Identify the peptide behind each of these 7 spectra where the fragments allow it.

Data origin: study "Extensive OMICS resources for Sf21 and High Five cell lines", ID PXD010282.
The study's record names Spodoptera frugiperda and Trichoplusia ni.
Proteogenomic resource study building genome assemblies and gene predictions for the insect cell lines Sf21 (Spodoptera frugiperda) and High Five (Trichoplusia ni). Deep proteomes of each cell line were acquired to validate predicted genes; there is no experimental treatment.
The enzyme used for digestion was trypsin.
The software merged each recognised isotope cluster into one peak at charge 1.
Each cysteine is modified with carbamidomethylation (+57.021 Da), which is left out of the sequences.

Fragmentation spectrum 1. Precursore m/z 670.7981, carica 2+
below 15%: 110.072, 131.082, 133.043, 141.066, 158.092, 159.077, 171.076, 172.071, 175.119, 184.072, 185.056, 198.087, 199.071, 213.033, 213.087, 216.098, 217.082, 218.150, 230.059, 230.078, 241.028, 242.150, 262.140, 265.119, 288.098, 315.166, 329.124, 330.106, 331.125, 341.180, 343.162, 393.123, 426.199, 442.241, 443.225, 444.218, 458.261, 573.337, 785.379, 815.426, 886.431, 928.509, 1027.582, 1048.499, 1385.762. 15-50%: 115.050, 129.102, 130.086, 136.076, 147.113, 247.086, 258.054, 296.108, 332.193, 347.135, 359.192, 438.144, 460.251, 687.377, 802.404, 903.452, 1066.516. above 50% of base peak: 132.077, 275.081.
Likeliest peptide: NCYGENKDNVK (75%) / anything else (25%)
Peak assignments: 129.102 = y1-H2O, 130.086 = y1-NH3, 133.043 = imm. C(cam), 136.076 = imm. Y, 147.113 = y1, 247.086 = a2, 258.054 = b2-NH3, 275.081 = b2, 438.144 = b3, 443.225 = y8-H2O++, 886.431 = y8-NH3, 903.452 = y8, 1048.499 = y9-H2O, 1066.516 = y9

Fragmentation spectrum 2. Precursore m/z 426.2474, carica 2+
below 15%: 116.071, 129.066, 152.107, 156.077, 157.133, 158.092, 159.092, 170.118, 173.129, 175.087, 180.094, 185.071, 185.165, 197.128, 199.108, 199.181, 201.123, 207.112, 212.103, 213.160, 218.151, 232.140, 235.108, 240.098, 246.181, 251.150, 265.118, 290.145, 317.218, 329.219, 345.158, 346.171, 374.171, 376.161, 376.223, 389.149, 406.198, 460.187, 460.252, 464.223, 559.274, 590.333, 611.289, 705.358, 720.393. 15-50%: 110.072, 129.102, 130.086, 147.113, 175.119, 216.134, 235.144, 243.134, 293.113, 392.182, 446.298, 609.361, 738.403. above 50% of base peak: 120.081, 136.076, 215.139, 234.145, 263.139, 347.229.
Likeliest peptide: LEYVISK (50%) / IEYVISK (50%)
Peak assignments, assuming the first: 129.102 = y1-H2O, 130.086 = y1-NH3, 136.076 = imm. Y, 147.113 = y1, 173.129 = internal IS-CO, 185.165 = internal VI-CO, 201.123 = internal IS, 213.160 = internal VI, 215.139 = a2, 216.134 = y2-H2O, 234.145 = y2, 235.144 = internal YV-CO, 243.134 = b2, 263.139 = internal YV, 265.118 = internal EY-CO, 293.113 = internal EY, 329.219 = y3-H2O, 347.229 = y3, 374.171 = internal EYV-H2O, 376.223 = internal YVI, 392.182 = internal EYV, 406.198 = b3, 446.298 = y4, 609.361 = y5, 720.393 = y6-H2O, 738.403 = y6

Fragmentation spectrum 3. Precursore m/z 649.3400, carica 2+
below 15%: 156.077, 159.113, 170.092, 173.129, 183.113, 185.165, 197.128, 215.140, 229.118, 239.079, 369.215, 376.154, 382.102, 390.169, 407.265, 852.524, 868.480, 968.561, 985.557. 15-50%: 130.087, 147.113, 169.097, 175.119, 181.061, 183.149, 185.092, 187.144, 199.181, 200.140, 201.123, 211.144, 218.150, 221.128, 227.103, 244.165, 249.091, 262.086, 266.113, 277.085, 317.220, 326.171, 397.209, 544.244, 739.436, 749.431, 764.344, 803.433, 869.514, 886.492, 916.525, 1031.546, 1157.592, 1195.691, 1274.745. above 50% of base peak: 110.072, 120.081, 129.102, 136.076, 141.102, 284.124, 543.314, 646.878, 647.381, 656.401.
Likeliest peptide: no reliable match

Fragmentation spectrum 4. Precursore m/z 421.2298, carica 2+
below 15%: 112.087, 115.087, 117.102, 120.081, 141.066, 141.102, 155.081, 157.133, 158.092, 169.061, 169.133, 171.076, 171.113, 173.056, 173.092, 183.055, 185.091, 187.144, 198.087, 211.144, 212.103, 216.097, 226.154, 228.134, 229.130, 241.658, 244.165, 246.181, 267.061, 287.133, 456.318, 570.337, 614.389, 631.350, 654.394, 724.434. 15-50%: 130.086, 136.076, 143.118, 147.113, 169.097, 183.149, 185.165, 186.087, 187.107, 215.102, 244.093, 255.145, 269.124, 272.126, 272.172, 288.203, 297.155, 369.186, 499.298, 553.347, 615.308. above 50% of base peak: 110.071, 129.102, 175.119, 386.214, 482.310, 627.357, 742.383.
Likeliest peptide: none found

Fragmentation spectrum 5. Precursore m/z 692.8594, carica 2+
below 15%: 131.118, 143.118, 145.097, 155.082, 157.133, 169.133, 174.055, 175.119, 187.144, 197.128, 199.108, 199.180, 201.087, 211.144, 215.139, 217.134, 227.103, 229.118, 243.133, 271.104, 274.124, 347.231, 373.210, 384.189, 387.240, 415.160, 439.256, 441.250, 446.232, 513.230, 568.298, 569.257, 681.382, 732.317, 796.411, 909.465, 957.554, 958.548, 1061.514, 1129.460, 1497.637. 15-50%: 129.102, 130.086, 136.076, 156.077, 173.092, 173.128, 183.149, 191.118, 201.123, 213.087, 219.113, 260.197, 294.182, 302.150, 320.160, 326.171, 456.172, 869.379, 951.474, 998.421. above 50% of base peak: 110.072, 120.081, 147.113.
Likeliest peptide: unknown

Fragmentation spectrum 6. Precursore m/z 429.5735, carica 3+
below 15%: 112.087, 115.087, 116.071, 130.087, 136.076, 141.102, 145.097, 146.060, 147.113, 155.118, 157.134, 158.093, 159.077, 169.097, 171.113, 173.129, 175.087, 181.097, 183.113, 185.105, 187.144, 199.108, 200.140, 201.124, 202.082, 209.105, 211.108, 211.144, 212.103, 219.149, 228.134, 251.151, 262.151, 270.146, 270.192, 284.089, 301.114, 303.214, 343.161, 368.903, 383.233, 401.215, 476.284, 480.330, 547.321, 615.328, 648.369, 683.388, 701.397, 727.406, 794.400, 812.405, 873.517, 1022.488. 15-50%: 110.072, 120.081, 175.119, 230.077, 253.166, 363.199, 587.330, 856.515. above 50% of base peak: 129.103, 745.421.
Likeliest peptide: no reliable match

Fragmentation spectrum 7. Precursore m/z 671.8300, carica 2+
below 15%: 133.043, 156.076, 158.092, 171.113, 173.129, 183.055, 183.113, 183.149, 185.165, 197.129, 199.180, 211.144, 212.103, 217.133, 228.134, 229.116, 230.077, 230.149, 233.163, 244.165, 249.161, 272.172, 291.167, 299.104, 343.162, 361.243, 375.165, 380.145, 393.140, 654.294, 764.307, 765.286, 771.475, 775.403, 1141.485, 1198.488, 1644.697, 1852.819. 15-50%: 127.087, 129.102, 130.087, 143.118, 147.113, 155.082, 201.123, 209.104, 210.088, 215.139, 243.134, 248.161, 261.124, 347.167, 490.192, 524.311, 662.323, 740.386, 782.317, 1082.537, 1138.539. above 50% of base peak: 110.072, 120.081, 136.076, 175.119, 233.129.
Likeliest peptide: none found